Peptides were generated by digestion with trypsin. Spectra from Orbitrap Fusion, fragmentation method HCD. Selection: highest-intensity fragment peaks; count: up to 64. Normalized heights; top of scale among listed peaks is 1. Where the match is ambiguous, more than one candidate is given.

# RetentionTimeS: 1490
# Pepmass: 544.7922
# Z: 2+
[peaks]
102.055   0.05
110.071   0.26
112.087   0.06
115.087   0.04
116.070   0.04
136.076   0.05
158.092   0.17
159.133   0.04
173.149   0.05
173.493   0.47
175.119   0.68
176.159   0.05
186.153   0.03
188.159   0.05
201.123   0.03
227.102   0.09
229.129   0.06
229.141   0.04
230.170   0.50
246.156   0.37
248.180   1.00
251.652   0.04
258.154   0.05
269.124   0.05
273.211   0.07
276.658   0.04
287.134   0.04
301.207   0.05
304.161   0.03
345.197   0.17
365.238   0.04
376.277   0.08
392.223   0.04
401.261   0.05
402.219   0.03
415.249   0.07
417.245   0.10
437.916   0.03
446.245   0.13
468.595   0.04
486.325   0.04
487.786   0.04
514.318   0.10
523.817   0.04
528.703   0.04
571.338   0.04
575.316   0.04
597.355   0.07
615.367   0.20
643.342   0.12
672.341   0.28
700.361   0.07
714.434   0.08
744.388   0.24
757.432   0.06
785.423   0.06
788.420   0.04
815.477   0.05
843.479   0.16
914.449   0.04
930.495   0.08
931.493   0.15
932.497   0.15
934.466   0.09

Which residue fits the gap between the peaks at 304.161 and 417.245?
Gap: 113.084 | Match: leucine or isoleucine (L/I) | Residue mass: 113.084

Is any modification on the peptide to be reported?
Yes, the peptide carries a TMT 6/10/11-plex tag on the N-terminus.

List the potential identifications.
[+229.1629]-DTPEIER
Certainty: 99%
Runners-up: n/a

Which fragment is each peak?
175.119 -> y1+; 304.161 -> y2+; 417.245 -> y3+; 643.342 -> y5+; 744.388 -> y6+; 345.197 -> b1+; 446.245 -> b2+; 672.341 -> b4+; 785.423 -> b5+; 158.092 -> y1-NH3+; 287.134 -> y2-NH3+; 757.432 -> a5+; 102.055 -> imm. E; 112.087 -> imm. R-NH3; 230.170 -> tag ion
Probable second peptide in the scan: [+229.1629]-ANVTVEAR, 2+, precursor 544.82. Ions: 246.156 -> y2+; 415.249 -> b2+; 514.318 -> b3+; 575.316 -> y5+; 615.367 -> b4+; 714.434 -> b5+; 843.479 -> b6+